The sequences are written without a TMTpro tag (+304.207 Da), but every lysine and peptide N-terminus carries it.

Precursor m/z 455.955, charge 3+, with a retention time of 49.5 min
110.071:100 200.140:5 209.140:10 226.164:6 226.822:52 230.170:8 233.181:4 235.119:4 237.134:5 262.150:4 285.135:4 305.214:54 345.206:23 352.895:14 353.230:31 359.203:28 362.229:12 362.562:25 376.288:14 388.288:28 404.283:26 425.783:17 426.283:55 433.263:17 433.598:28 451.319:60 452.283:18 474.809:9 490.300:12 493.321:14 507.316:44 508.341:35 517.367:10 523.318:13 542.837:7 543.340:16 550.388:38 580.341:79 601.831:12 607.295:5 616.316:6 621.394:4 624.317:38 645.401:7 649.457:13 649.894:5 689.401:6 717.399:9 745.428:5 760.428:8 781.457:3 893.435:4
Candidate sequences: {"FAGHVVK": "98%"}
Theoretical neutral mass: 1364.8426 Da; Intensity explained: 40%; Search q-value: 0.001; Protein: Intracellular protease/amidase, putative (Bd1521, Q6MMV2); Order taken from the database: none
Annotation: 110.071 (immonium H), 226.164 (y1^2), 305.214 (whole tag), 359.203 (b4^2), 451.319 (y1), 452.283 (b1), 523.318 (b2), 550.388 (y2), 580.341 (b3), 649.457 (y3), 689.401 (a4), 717.399 (b4)

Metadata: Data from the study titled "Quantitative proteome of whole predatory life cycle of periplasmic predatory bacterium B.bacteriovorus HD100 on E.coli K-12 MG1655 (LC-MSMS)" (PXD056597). Material from Bdellovibrio bacteriovorus HD100 was analysed. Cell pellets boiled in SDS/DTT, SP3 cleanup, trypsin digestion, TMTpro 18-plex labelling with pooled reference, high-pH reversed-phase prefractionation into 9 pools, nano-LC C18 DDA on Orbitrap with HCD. The sample: strain: HD100 and K-12 MG1655; material: cell pellet; genotype: wild type; medium: Ca/HEPES buffer. The enzyme used for digestion was trypsin. The data come from Orbitrap Fusion Lumos.